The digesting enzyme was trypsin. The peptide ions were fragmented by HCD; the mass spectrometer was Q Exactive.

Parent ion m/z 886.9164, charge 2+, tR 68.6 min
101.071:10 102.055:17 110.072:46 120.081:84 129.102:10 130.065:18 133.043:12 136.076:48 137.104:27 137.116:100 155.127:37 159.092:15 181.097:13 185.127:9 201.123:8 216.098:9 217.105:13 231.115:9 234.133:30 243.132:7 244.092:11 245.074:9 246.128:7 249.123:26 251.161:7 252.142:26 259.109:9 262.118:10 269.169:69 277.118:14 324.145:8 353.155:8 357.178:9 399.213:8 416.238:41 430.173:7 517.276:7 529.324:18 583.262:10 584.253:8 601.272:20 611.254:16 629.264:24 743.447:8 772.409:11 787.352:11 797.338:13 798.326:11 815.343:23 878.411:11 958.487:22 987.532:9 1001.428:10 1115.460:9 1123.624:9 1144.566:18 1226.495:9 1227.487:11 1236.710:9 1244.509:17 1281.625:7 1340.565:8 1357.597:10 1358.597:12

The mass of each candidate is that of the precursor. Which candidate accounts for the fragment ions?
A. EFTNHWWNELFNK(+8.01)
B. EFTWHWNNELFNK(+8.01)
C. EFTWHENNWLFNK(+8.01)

Best fit: A

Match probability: 99%
Ions assigned: 102.055 a1+ | 110.072 imm H | 120.081 imm F | 137.116 y1-H2O+ | 155.127 y1+ | 159.092 imm W | 216.098 int(TN) | 243.132 int(EL) | 244.092 int(NE) | 249.123 a2+ | 251.161 y2-H2O+ | 252.142 y2-NH3+ | 259.109 b2-H2O+ | 262.118 int(FN) | 269.169 y2+ | 277.118 b2+ | 324.145 int(HW) | 353.155 int(TNH) | 357.178 int(NEL) | 399.213 y3-NH3+ | 416.238 y3+ | 430.173 int(WNE) | 529.324 y4+ | 601.272 a5+ | 611.254 b5-H2O+ | 629.264 b5+ | 772.409 y6+ | 787.352 a6+ | 797.338 b6-H2O+ | 798.326 b6-NH3+ | 815.343 b6+ | 878.411 prec-NH3++ | 958.487 y7+ | 1001.428 b7+ | 1115.460 b8+ | 1144.566 y8+ | 1226.495 b9-H2O+ | 1227.487 b9-NH3+ | 1244.509 b9+ | 1281.625 y9+ | 1340.565 b10-NH3+ | 1357.597 b10+ | 1358.597 b10+ isotope